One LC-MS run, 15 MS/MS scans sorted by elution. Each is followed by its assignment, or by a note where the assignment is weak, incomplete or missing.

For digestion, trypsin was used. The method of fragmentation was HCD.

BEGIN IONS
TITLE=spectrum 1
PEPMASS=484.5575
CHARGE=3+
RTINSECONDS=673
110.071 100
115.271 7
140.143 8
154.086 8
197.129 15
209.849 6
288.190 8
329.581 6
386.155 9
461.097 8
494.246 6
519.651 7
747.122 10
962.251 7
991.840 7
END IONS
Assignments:
ion	m/z
Imm-H	110.071
Ranking:
#1 THEYNRSMDVIS [toss-up]

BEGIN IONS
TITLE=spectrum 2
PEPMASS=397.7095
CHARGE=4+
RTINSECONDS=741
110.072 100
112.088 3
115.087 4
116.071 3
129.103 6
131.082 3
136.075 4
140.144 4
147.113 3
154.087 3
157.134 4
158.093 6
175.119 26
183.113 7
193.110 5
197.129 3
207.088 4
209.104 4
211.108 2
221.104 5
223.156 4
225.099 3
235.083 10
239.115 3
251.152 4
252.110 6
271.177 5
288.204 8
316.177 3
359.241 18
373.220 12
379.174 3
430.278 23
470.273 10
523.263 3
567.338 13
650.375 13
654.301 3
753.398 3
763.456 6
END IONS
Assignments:
ion	m/z
Imm-H	110.072
Imm-R-NH3	112.088
y1-NH3	158.093
y1	175.119
int HS-H2O	207.088
int HA	209.104
b2-NH3	211.108
int TH-H2O	221.104
int HL-CO	223.156
int HS	225.099
int TH	239.115
int HL	251.152
int NH	252.110
y2-NH3	271.177
y2	288.204
y3	359.241
y4	430.278
b5	523.263
y5	567.338
y6-CH4SO	650.375
y7-CH4SO	763.456
Ranking:
#1 LNHSATHLM(+15.99)HAALR [very likely]
PTMs: oxidation on M9 | Error: -0.7 ppm | Bonds covered: 6 of 13 | Order taken from the database: L1-A5, T6-M9

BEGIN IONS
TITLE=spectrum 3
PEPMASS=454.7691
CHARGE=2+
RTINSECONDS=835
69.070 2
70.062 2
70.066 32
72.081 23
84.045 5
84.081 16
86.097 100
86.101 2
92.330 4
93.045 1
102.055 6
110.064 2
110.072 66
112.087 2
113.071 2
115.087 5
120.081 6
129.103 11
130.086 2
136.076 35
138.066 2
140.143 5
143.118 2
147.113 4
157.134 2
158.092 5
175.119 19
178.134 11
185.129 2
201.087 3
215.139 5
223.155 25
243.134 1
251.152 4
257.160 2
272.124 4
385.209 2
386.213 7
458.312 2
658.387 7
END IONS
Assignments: none
Ranking: no peptide assigned

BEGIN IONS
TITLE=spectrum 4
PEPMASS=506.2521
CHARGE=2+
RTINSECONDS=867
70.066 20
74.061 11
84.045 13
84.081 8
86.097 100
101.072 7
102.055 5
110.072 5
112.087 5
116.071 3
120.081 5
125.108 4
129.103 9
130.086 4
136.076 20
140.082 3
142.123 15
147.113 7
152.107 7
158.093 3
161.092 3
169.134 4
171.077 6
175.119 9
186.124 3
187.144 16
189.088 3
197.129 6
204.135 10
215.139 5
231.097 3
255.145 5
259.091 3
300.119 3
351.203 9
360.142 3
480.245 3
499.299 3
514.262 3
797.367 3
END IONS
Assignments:
ion	m/z
Imm-T	74.061
Imm-E-H2O	84.045
Imm-K-NH3	84.081
Imm-L/I	86.097
Imm-E	102.055
Imm-F	120.081
y1-H2O	129.103
y1-NH3	130.086
y1	147.113
int TS-CO	161.092
int TS-H2O	171.077
y2-H2O	186.124
a2	187.144
int TS	189.088
b2-H2O	197.129
y2	204.135
b2	215.139
int TE	231.097
int EE	259.091
y3	351.203
int TEE	360.142
y4	480.245
y7	797.367
Ranking:
#1 LTSTEEFGK [near certain]
PTMs: none | Error: -2.4 ppm | Bonds covered: 5 of 8 | Order taken from the database: L1-T2, S3-E5

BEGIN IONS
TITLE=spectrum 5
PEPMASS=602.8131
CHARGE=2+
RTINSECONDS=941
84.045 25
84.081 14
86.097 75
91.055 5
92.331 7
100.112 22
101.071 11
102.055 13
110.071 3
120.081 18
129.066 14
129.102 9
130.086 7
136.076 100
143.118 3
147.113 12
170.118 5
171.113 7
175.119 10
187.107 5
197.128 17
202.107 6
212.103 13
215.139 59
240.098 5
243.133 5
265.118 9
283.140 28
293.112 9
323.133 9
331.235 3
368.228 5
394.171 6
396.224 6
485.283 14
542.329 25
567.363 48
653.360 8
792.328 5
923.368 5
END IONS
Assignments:
ion	m/z
Imm-E-H2O	84.045
Imm-K-NH3	84.081
Imm-L/I	86.097
Imm-Q	101.071
a1	102.055
y1-H2O	129.102
y1-NH3	130.086
Imm-Y	136.076
y1	147.113
int PN	212.103
a2	215.139
b2	243.133
int YE-CO	265.118
int PNA	283.140
int YE	293.112
y3	331.235
int PNAI	396.224
y5	542.329
y6-NH3	653.360
Ranking:
#1 EIYEQPNAIK [very likely]
PTMs: none | Error: -1.6 ppm | Bonds covered: 4 of 9 | Order taken from the database: E1-I2, Y3-Q5, P6-N7, A8-I9

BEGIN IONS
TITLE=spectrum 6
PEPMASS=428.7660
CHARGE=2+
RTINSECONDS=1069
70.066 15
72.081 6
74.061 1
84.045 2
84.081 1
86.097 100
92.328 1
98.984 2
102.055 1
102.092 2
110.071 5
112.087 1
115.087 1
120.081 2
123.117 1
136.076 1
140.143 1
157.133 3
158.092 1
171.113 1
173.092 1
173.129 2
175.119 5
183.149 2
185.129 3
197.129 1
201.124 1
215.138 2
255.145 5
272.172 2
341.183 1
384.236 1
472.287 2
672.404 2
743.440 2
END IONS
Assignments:
ion	m/z
Imm-P	70.066
Imm-V	72.081
Imm-T	74.061
Imm-L/I	86.097
Imm-R-NH3	112.087
int IA-CO	157.133
y1-NH3	158.092
a2	173.129
y1	175.119
int IA	185.129
int TI-H2O	197.129
b2	201.124
int TI	215.138
y2-NH3	255.145
y2	272.172
y4	472.287
Ranking:
#1 VTIASLPR [toss-up]
#2 LASVLTPR [long shot]
Another sequence also explains some of the peaks.

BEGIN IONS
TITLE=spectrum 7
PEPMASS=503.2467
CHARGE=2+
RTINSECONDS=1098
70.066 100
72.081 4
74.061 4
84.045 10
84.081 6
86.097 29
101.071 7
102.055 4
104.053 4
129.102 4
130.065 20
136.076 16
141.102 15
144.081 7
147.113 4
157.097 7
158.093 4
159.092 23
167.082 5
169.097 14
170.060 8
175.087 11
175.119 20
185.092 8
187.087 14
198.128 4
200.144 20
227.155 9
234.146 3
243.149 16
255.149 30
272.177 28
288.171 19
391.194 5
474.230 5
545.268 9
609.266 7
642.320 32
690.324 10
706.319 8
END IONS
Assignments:
ion	m/z
Imm-P	70.066
Imm-E-H2O	84.045
Imm-L/I	86.097
Imm-E	102.055
Imm-M	104.053
int PA-CO	141.102
y1-NH3	158.093
Imm-W	159.092
int PA	169.097
y1	175.119
a2	272.177
y3	391.194
y4-CH4SO	474.230
y5-CH4SO	545.268
y5	609.266
y6-CH4SO	642.320
y6	706.319
Ranking:
#1 WLPAM(+15.99)SER [near certain]
PTMs: oxidation on M5 | Error: +3.9 ppm | Bonds covered: 4 of 7 | Order taken from the database: W1-L2, A4-M5, S6-E7

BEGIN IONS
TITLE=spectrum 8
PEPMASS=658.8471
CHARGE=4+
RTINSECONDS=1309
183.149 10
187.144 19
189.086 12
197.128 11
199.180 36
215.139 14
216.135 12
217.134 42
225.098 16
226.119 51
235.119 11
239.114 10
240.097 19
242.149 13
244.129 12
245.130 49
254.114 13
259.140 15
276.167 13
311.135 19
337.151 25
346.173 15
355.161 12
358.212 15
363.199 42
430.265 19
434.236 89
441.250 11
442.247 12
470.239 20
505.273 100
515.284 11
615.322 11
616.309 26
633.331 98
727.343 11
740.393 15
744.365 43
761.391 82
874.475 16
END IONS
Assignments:
ion	m/z
int IT-CO	187.144
int TS	189.086
int IT-H2O	197.128
int IT	215.139
int SK	216.135
int PF-CO	217.134
int PGA	226.119
int LQ	242.149
int DK	244.129
int PF	245.130
y2-NH3	259.140
y2	276.167
y3-NH3	346.173
b3-H2O	355.161
int PFI	358.212
y3	363.199
y4	434.236
int PGAPF	470.239
y5	505.273
int PTTSK	515.284
y6-H2O	615.322
y6-NH3	616.309
y6	633.331
y7-NH3	744.365
y7	761.391
y8	874.475
Ranking:
#1 EDKPTTSKPGAPFITSTLQQAASTR [very likely]
PTMs: none | Error: +3.4 ppm | Bonds covered: 7 of 24 | Order taken from the database: E1-T17, T24-R25

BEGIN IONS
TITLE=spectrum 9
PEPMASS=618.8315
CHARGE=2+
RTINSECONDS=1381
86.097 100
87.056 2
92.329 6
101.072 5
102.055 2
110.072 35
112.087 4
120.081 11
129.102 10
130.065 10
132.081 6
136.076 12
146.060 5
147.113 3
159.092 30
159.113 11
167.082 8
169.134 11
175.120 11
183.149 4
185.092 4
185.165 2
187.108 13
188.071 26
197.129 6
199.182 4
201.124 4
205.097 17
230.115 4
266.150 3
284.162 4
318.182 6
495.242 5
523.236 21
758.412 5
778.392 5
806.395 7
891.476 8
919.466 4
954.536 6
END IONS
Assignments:
ion	m/z
Imm-L/I	86.097
Imm-Q	101.072
Imm-E	102.055
Imm-R-NH3	112.087
Imm-F	120.081
y1	175.120
b2	205.097
b3	318.182
y6	806.395
Ranking:
#1 FGLLEMSRQR [likely]

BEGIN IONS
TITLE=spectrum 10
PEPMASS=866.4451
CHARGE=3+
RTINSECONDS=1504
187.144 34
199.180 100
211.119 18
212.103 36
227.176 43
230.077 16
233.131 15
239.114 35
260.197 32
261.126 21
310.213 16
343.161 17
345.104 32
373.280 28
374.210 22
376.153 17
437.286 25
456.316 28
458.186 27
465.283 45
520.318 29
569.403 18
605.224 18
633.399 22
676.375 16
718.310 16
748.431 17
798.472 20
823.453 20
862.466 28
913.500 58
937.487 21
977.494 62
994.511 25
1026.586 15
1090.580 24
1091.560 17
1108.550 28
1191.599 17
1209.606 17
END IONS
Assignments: none
Ranking: unknown

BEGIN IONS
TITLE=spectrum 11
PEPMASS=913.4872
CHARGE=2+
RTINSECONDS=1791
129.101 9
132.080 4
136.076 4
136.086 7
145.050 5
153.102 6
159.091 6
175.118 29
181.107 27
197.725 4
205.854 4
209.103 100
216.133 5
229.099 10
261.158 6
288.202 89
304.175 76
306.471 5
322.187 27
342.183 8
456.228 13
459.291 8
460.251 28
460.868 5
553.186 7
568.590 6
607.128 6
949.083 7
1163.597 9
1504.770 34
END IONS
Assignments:
ion	m/z
y1	175.118
a2	181.107
b2	209.103
int PM	229.099
y2	288.202
b3-H2O	304.175
b3	322.187
int LPM	342.183
int PMIN	456.228
y4	460.251
y10	1163.597
y13	1504.770
Ranking:
#1 HALPMINILTFDGDIR [very likely]
PTMs: none | Error: +2.3 ppm | Bonds covered: 6 of 15 | Order taken from the database: H1-A2, P4-I6, N7-D12, G13-D14

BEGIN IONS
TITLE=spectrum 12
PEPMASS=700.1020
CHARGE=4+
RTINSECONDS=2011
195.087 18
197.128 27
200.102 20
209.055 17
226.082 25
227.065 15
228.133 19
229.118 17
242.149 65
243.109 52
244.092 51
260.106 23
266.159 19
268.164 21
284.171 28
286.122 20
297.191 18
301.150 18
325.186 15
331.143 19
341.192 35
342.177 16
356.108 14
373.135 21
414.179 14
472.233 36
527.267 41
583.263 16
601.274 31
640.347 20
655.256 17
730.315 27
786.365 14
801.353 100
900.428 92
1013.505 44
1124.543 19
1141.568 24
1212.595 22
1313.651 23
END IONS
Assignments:
ion	m/z
int GH	195.087
int AQ	200.102
int IN	228.133
int ID	229.118
b3	242.149
int NQ	243.109
int DQ	244.092
int GAM	260.106
y2-H2O	266.159
y2	284.171
int TAQ	301.150
int GAMA	331.143
y3	341.192
int NQV	342.177
int DQE	373.135
y4	472.233
b6-H2O	527.267
y5-H2O	583.263
y5	601.274
b7-H2O	640.347
y6	730.315
y7	801.353
y8	900.428
y9	1013.505
y10-NH3	1124.543
y10	1141.568
y11	1212.595
y12	1313.651
Ranking:
#1 LGAMATINQVIDQETAQLVAEEMGHK [very likely]
PTMs: none | Error: +0.1 ppm | Bonds covered: 12 of 25 | Order taken from the database: L1-A3, M4-E14, H25-K26

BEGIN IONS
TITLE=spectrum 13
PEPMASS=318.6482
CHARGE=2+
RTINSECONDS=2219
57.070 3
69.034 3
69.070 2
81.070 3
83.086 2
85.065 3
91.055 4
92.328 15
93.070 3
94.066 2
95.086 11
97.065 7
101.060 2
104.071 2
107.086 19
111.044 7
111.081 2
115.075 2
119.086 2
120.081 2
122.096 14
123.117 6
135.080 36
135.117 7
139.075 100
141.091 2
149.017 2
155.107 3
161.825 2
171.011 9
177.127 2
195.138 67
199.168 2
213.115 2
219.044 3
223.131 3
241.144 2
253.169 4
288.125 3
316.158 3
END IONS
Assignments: none
Ranking: none found

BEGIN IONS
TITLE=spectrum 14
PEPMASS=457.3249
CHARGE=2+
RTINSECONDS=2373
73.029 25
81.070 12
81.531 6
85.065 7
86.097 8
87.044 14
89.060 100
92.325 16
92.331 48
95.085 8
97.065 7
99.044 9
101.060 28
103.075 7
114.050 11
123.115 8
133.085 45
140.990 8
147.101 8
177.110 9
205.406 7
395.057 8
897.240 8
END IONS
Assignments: none
Ranking: unassigned

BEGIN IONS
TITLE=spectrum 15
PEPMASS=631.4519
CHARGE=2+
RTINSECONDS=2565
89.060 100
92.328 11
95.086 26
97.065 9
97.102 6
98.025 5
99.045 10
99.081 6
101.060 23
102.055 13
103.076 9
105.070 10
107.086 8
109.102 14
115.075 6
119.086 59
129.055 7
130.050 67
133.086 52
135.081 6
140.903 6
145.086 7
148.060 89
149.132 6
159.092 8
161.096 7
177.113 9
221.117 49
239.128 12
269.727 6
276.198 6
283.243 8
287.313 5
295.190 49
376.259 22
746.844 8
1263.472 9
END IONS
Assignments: none
Ranking: not identified